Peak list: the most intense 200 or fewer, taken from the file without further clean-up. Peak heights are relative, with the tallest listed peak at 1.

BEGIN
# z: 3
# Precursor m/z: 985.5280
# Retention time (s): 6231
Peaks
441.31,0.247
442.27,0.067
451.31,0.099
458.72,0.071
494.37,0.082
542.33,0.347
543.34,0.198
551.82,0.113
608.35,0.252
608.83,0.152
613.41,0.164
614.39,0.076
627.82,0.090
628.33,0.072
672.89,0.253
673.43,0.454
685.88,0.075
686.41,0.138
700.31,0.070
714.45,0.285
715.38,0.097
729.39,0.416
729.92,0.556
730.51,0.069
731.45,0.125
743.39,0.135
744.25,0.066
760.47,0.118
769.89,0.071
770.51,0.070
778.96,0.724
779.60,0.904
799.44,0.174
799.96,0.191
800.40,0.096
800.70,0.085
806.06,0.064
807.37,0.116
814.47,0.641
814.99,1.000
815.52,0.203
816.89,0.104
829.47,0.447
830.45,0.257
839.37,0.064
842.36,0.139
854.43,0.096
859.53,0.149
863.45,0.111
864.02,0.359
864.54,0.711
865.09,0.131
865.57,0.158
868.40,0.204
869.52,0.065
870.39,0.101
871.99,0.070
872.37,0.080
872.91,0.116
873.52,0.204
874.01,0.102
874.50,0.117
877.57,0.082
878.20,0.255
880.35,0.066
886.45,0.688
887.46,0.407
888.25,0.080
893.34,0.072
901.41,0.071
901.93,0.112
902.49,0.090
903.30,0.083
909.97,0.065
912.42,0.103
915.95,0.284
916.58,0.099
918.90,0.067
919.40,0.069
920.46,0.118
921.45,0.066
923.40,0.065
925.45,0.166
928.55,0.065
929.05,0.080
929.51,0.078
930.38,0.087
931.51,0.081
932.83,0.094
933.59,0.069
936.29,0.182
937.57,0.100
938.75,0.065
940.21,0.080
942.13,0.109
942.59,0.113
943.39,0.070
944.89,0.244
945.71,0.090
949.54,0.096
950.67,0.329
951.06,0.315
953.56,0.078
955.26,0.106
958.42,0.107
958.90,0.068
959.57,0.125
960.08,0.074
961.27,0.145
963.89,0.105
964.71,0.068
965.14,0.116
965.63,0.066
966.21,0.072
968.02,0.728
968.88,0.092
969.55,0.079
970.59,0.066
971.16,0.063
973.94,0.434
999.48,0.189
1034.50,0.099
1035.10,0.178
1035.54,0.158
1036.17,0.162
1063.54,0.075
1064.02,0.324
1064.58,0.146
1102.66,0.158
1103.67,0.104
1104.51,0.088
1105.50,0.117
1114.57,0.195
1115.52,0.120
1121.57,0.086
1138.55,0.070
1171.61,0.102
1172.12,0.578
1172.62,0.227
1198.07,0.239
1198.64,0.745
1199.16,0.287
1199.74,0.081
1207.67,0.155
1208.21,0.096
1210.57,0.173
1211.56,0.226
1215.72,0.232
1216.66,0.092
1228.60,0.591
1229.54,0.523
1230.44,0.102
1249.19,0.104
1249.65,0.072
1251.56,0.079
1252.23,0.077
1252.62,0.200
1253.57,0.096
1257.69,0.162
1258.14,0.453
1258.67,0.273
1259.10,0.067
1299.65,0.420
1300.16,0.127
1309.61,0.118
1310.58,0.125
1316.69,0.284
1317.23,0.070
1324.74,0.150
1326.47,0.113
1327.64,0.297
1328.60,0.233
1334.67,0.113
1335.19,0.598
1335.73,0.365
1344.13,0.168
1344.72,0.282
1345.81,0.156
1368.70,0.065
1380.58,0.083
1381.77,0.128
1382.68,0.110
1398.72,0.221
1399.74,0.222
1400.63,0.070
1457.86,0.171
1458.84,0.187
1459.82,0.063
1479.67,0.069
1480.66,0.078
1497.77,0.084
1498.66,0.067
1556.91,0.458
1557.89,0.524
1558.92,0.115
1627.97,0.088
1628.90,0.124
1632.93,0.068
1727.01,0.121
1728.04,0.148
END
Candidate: [+304.2071]-ALLEQGADIEIVAVNDLGDTATTAHL
Posterior probability: 0.99
Runners-up: none in contention
PTMs: a TMTpro tag on the N-terminus
Formula: C122[13C]7H213N31[15N]2O45
Calculated monoisotopic mass: 2953.5569 Da
Matched intensity: 34%
Backbone bonds with an ion: 18 of 25
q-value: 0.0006
Neutral mass: 2953.562 Da
Specificity: one end was not made by the enzyme
Order taken from the database: A1-E4, A7-D8, T23-L26
Peak annotations: 441.31 [y4], 442.27 [y4 13C], 542.33 [y5], 613.41 [y6], 614.39 [y6 13C], 714.45 [y7], 715.38 [y7 13C], 731.45 [b4], 814.47 [b13 2+], 829.47 [y8], 830.45 [y8 13C], 859.53 [b5], 864.02 [b14 2+], 868.40 [y9-H2O], 869.52 [y9-H2O 13C], 870.39 [y17 2+], 886.45 [y9], 887.46 [y9 13C], 916.58 [b6], 999.48 [y10], 1035.10 [b17 2+], 1064.02 [b18 2+], 1102.66 [b8], 1103.67 [b8 13C], 1114.57 [y11], 1115.52 [y11 13C], 1172.12 [b20 2+], 1210.57 [y12-H2O], 1211.56 [y12-NH3], 1215.72 [b9], 1216.66 [b9 13C], 1228.60 [y12], 1229.54 [y12 13C], 1258.14 [b22 2+], 1327.64 [y13], 1328.60 [y13 13C], 1344.72 [b10], 1345.81 [b10 13C], 1398.72 [y14], 1399.74 [y14 13C], 1457.86 [b11], 1458.84 [b11 13C], 1497.77 [y15], 1498.66 [y15 13C], 1556.91 [b12], 1557.89 [b12 13C], 1627.97 [b13], 1727.01 [b14], 1728.04 [b14 13C]

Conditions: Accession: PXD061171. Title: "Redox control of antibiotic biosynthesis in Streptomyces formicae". The specimen is from Streptomyces formicae. Experimental condition: material: whole-cell biomass; medium: SFM agar; time: 5 days growth. Digest: trypsin. Fragment spectra were generated by CID and measured on Orbitrap Eclipse. Fragment tolerance: 0.5 m/z.